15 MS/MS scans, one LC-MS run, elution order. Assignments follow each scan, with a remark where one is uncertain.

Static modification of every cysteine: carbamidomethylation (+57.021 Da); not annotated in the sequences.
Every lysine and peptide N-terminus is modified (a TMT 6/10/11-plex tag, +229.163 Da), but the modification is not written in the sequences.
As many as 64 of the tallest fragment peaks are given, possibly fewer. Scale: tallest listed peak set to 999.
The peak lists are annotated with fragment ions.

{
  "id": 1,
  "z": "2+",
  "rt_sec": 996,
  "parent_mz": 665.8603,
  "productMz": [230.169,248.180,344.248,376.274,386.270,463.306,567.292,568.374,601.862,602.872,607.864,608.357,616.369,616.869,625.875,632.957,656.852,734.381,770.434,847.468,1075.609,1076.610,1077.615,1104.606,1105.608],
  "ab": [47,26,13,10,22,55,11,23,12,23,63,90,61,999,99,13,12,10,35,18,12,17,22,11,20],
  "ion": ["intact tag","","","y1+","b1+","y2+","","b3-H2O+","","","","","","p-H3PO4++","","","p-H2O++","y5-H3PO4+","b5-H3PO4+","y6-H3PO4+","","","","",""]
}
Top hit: RLSS[+79.9663]DSK (prob. 55%); RLS[+79.9663]SDSK (prob. 45%)
From protein: Scaffold attachment factor B1 isoform X1 (safb, A0AC58IDS4); Protein positions: 517-523

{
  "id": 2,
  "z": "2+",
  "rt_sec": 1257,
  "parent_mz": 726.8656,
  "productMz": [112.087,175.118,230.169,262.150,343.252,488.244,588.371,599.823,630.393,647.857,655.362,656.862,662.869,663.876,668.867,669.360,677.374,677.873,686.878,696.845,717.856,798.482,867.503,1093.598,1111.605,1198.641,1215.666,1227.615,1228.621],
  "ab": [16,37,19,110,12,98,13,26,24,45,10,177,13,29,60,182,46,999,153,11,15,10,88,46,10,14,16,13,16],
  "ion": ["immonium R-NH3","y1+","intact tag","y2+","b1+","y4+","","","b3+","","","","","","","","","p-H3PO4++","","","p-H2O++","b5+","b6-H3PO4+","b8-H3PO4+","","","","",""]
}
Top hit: LMRPAS[+79.9663]PESR (prob. 99%)
Mods: phosphorylation on S6; Calculated monoisotopic mass: 1451.7159 Da; Matched intensity: 64%; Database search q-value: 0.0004; From protein: ATPase MORC2 (morc2, Q68EG7); Protein positions: 870-879

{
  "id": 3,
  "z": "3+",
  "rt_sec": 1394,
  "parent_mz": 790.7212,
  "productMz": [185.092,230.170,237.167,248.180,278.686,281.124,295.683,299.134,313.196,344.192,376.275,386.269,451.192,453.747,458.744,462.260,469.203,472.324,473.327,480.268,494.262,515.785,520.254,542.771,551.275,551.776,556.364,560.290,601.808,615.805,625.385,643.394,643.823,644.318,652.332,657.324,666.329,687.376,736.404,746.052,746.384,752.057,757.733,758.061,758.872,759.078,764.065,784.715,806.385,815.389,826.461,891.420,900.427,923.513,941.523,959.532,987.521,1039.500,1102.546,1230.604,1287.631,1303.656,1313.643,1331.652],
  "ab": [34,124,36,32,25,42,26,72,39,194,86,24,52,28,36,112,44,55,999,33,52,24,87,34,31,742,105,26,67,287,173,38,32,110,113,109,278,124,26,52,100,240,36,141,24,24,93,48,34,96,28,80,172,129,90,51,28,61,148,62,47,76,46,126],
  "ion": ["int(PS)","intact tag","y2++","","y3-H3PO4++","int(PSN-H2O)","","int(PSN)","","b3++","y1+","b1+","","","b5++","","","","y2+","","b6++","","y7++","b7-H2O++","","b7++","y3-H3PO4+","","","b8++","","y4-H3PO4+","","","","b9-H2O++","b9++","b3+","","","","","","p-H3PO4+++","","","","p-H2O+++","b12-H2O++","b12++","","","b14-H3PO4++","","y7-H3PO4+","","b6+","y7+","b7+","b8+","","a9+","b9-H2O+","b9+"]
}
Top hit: RWDQTADQTPSNST[+79.9663]PK (prob. 95%)
Mods: phosphorylation on T14; Calculated monoisotopic mass: 2369.1418 Da; Matched intensity: 71%; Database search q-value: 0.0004; From protein: Splicing factor 3B subunit 1 (sf3b1, F1QQZ1); Protein positions: 201-216

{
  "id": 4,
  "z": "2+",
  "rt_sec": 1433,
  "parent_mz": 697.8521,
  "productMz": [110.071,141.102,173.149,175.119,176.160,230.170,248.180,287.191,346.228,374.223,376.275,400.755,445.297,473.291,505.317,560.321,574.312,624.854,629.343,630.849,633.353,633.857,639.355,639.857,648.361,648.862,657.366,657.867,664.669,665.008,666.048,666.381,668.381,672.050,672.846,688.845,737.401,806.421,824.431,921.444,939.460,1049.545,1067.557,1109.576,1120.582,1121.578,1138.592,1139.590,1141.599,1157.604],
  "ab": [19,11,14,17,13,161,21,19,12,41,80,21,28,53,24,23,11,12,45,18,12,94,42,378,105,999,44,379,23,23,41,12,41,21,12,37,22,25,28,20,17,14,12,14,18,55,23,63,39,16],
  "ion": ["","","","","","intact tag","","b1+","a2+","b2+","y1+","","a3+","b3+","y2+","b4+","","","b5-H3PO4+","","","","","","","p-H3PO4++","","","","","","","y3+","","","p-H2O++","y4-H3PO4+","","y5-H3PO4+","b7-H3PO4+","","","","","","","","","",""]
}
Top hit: GSVSS[+79.9663]YEK (prob. 98%)
Mods: phosphorylation on S5; Calculated monoisotopic mass: 1393.6896 Da; Matched intensity: 50%; From protein: Protein kinase C and casein kinase substrate in neurons protein 1 (pacsin1b, Q4V920); Protein positions: 345-352

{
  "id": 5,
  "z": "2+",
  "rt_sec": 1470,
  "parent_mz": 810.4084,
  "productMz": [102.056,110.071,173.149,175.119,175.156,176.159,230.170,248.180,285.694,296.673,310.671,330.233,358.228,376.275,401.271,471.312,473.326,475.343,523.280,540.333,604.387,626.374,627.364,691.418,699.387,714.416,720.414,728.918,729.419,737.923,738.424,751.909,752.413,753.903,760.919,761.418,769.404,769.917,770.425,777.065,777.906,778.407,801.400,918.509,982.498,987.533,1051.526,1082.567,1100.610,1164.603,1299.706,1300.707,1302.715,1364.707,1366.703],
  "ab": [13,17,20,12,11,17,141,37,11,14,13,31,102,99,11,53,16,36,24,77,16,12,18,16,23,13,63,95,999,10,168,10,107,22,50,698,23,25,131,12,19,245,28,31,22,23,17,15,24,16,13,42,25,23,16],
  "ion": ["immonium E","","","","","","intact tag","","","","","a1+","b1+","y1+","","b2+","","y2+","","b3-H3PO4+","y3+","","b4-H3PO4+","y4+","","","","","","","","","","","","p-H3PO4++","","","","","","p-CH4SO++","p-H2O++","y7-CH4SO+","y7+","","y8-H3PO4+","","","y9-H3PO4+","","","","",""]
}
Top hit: QLS[+79.9663]SGM[+15.9949]SEVK (prob. 95%)
Mods: phosphorylation on S3 and oxidation on M6; Calculated monoisotopic mass: 1618.8043 Da; Matched intensity: 43%; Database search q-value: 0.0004; From protein: Heat shock protein beta-1 (hspb1, A4VAK4); Protein positions: 87-96

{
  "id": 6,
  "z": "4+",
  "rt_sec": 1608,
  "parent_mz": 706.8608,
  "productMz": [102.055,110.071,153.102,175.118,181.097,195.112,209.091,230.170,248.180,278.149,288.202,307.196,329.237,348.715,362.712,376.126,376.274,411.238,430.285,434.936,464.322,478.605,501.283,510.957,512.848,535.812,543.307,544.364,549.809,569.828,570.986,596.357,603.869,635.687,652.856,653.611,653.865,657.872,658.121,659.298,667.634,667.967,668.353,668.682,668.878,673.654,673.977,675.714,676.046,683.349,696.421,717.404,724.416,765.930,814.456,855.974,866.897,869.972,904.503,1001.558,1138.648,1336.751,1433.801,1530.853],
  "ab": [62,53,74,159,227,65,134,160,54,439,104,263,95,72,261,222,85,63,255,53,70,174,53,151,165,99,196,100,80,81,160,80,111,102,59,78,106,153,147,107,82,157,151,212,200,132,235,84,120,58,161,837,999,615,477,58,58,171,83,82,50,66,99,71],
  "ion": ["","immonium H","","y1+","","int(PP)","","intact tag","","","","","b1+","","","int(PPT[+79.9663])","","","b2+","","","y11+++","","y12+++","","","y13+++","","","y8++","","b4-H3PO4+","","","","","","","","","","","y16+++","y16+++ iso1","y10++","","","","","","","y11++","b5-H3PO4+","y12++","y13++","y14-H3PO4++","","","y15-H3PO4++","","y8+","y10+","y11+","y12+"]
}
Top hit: VTPS[+79.9663]QPPT[+79.9663]PPPPTPSSTKPHR (prob. 98%)
Mods: phosphorylation on S4 and phosphorylation on T8; Calculated monoisotopic mass: 2823.4127 Da; Matched intensity: 54%; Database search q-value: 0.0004; From protein: Intermembrane lipid transfer protein VPS13D isoform X1 (vps13d, A0AB32TJB7); Protein positions: 1575-1595

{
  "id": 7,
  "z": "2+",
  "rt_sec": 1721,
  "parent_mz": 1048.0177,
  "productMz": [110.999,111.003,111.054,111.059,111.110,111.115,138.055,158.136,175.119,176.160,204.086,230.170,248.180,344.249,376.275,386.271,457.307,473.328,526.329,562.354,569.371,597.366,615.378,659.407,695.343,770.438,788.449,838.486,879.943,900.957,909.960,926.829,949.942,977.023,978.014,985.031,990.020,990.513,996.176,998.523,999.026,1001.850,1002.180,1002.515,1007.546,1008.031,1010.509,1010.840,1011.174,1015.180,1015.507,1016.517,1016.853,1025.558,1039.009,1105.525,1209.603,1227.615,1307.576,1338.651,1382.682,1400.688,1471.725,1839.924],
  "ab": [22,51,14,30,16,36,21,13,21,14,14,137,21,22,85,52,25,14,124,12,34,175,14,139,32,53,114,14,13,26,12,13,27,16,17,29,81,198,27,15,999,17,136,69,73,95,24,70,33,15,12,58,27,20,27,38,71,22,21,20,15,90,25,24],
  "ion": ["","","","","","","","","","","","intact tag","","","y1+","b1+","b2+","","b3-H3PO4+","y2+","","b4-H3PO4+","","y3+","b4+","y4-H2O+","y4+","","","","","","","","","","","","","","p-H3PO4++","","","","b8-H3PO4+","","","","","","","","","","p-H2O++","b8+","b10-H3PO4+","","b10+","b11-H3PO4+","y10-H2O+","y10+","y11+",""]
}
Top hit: RAS[+79.9663]APPTDSDEPWK (prob. 99%)
Mods: phosphorylation on S3; Calculated monoisotopic mass: 2094.0189 Da; Matched intensity: 61%; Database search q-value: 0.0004; From protein: Heat shock protein beta-8 (hspb8, Q6PFS1); Protein positions: 92-105

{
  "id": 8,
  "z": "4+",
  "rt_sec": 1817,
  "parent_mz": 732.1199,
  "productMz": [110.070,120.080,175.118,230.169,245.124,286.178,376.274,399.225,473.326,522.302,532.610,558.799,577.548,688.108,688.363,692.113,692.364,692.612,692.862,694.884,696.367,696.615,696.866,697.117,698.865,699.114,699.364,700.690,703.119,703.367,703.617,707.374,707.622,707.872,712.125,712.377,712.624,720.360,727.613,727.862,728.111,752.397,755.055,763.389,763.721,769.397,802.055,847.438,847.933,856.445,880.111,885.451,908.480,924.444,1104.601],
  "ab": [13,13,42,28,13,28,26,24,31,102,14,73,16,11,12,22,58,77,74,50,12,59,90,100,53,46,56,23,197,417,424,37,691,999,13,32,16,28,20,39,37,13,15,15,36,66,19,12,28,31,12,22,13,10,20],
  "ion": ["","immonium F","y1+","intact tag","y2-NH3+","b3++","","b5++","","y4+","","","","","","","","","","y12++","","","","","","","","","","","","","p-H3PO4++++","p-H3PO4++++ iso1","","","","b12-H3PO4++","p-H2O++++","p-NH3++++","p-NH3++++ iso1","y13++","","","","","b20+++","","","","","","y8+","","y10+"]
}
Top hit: ANRPEGGS[+79.9663]TSRDRQPVTVADFISR (prob. 40%); ANRPEGGSTS[+79.9663]RDRQPVTVADFISR (prob. 35%); ANRPEGGST[+79.9663]SRDRQPVTVADFISR (prob. 15%)
From protein: Fragile X mental retardation syndrome-related protein 2 (fxr2, Q6NY99); Protein positions: 595-618

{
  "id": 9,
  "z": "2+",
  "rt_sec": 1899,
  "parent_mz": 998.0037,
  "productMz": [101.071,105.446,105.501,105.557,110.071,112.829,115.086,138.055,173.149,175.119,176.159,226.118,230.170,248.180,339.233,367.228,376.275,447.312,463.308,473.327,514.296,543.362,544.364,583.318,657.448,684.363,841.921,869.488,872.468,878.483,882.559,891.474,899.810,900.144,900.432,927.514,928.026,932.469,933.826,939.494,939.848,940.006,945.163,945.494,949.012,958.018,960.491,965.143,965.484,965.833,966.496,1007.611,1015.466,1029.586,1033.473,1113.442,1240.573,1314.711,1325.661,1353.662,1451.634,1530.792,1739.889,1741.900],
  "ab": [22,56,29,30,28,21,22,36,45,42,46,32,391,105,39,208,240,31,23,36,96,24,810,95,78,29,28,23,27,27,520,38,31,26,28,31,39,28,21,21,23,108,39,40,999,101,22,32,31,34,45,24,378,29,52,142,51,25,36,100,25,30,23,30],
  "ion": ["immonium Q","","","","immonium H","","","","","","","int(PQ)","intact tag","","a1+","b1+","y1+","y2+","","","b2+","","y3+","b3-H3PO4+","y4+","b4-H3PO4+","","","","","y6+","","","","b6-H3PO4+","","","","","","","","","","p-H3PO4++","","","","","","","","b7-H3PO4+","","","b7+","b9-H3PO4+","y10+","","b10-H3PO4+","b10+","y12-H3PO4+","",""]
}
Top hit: HFS[+79.9663]TSEDPQIPAK (prob. 95%)
Mods: phosphorylation on S3; Calculated monoisotopic mass: 1993.9916 Da; Matched intensity: 74%; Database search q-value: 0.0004; From protein: Protein phosphatase 1 regulatory subunit 3G (si:ch211-152c8.5, A0A8M2B9X2); Protein positions: 110-122

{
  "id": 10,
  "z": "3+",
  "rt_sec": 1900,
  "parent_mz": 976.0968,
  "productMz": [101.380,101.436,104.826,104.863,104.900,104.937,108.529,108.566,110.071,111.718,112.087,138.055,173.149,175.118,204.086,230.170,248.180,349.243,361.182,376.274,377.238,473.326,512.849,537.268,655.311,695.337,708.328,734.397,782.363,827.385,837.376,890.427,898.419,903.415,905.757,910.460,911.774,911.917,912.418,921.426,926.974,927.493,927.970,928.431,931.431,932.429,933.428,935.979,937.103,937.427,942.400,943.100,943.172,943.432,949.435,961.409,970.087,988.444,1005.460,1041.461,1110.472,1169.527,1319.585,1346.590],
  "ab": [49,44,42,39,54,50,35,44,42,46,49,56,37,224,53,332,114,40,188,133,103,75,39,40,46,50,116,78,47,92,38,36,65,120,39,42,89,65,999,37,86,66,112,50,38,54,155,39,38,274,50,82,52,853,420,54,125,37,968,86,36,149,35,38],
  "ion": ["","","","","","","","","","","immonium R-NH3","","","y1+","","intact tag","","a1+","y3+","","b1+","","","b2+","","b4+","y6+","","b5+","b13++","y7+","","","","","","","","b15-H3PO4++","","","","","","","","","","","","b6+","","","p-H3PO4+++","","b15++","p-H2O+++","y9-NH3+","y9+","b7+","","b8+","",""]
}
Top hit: FCSASCVQPSSGRST[+79.9663]PAEAFEGER (prob. 75%); FCSASCVQPSSGRS[+79.9663]TPAEAFEGER (prob. 20%)
From protein: Lethal(3)malignant brain tumor-like protein 4 isoform X1 (l3mbtl1b, A0AC58HJN2); Protein positions: 155-178

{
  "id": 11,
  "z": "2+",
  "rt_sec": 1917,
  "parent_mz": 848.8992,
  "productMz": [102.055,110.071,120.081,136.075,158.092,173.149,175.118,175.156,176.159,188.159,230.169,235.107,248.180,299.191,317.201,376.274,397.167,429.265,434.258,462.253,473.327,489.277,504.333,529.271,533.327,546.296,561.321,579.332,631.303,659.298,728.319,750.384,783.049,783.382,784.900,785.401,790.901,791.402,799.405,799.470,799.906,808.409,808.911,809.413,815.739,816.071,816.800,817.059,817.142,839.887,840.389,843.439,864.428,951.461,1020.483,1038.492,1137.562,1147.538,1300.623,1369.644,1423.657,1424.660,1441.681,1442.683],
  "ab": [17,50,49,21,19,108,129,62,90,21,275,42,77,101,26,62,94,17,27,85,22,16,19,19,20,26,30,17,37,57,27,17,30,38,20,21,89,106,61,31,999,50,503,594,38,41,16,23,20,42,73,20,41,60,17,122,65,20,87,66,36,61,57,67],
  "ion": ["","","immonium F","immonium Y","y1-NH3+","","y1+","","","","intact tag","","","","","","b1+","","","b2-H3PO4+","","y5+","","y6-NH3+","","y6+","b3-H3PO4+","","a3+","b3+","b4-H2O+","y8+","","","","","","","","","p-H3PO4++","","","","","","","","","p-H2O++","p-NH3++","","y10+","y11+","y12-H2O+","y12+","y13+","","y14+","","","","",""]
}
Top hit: S[+79.9663]YVSSGGGFGGGSLR (prob. 99%)
Mods: phosphorylation on S1; Calculated monoisotopic mass: 1695.7821 Da; Matched intensity: 46%; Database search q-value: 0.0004; From protein: Keratin 15 (krt15, B0UYS0); Protein positions: 8-22

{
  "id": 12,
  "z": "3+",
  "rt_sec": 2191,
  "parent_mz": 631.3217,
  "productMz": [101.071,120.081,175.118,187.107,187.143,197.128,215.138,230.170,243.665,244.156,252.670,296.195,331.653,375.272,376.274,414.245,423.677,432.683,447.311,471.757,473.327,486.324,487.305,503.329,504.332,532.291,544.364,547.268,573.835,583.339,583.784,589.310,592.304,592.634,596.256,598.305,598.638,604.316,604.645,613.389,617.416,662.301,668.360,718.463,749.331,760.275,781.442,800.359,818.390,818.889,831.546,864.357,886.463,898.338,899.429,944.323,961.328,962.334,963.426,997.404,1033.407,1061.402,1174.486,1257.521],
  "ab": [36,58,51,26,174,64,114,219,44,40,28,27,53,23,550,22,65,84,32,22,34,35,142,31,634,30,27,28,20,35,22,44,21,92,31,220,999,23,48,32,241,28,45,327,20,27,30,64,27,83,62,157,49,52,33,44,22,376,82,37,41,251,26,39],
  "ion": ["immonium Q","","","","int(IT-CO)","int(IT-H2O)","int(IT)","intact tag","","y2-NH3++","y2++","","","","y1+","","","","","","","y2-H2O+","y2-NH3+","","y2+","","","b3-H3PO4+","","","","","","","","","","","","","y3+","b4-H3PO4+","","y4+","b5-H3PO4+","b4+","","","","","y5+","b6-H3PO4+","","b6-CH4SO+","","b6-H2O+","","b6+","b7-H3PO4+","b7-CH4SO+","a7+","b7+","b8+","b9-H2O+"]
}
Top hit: TM[+15.9949]S[+79.9663]DSDVITLQK (prob. 70%); T[+79.9663]M[+15.9949]SDSDVITLQK (prob. 25%)
From protein: Exocyst complex component 3-like protein 4 isoform X1 (exoc3l4, A0AC58H1A7); Protein positions: 143-154

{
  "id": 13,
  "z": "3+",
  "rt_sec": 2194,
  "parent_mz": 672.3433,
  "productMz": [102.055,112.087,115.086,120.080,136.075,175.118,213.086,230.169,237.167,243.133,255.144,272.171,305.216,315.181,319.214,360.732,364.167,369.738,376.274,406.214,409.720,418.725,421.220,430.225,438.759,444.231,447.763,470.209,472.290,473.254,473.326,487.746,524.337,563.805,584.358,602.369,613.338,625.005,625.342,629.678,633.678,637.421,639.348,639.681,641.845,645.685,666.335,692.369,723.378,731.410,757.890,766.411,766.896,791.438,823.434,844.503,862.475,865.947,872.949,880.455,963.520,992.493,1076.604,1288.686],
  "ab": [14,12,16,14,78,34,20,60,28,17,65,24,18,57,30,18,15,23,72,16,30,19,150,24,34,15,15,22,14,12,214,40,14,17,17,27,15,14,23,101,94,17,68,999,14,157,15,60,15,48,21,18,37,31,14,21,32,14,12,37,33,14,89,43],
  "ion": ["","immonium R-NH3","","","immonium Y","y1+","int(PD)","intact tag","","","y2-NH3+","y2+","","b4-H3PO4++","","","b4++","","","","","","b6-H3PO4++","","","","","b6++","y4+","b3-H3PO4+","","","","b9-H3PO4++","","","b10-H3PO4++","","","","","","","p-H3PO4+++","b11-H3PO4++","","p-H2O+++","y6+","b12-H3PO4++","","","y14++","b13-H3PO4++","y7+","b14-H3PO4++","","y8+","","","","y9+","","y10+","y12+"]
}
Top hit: S[+79.9663]SSRPDLTAVGYSLPR (prob. 55%); SS[+79.9663]SRPDLTAVGYSLPR (prob. 35%); SSS[+79.9663]RPDLTAVGYSLPR (prob. 5%)
From protein: Desmoplakin-A (dspa, A0A8M2BID5); Protein positions: 17-32

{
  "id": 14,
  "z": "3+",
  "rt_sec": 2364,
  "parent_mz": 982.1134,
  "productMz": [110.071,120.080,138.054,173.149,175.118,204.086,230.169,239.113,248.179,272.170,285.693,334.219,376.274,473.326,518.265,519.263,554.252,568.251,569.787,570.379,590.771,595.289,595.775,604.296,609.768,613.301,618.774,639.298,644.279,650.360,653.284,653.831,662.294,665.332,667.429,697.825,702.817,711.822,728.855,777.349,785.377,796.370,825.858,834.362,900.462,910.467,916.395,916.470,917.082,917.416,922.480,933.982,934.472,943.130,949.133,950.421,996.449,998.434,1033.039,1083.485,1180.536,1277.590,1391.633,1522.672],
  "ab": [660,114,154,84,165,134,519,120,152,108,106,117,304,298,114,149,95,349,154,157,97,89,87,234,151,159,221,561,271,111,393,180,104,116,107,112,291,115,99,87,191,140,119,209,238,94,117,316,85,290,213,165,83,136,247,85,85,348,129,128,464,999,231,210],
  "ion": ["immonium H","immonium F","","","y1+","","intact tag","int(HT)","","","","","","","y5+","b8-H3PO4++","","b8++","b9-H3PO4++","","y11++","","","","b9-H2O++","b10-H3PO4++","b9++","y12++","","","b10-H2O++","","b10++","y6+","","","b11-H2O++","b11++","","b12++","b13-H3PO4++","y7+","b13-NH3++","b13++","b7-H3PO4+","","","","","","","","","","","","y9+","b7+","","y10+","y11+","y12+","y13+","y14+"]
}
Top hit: T[+79.9663]NSDSALHTSVMNPPSAEMFGAQSR (prob. 75%); TNS[+79.9663]DSALHTSVMNPPSAEMFGAQSR (prob. 10%); TNSDS[+79.9663]ALHTSVMNPPSAEMFGAQSR (prob. 10%)
From protein: CREB-regulated transcription coactivator 2 isoform X1 (LOC108179660, A0AC58HI83); Protein positions: 177-201

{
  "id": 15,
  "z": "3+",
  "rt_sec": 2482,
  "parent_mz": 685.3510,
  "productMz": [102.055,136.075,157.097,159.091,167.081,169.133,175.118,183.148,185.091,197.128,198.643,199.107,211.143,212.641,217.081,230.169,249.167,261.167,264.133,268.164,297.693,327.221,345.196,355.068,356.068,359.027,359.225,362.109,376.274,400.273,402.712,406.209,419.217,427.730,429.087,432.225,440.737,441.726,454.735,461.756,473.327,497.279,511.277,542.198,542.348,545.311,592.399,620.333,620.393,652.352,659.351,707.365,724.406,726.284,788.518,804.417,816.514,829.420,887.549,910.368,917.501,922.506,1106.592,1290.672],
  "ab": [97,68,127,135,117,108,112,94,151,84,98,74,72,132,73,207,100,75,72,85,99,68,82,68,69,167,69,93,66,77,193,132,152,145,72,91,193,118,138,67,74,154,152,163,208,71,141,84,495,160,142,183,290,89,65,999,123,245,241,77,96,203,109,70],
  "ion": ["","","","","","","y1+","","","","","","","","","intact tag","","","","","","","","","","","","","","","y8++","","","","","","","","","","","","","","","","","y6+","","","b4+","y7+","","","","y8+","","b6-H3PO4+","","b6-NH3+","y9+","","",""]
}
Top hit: NSIDTS[+79.9663]PLLPSSSSALR (prob. 75%); NSIDT[+79.9663]SPLLPSSSSALR (prob. 15%)
From protein: Bridge-like lipid transfer protein family member 3B isoform X1 (bltp3b, A0A8M3B8Z1); Protein positions: 925-941

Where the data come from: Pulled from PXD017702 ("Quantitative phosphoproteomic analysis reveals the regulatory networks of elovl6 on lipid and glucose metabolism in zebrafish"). Sample origin: Danio rerio. The study asks how loss of the fatty acid elongase elovl6 rewires lipid and glucose metabolism in zebrafish liver. Livers of wild-type and elovl6 knockout fish (three fish pooled per sample, three samples per genotype) were analysed by transcriptomics, TMT proteomics and TMT phosphoproteomics. These runs are high-pH fractions of one TMT-labelled, phosphopeptide-enriched pool holding both genotypes. Experimental condition: material: liver; extract: IMAC phosphopeptide enrichment; tmt mix: wild type and elovl6 knockout livers. Peptides were produced with trypsin as the protease. The spectra come from Q Exactive Plus, and fragmentation was by HCD.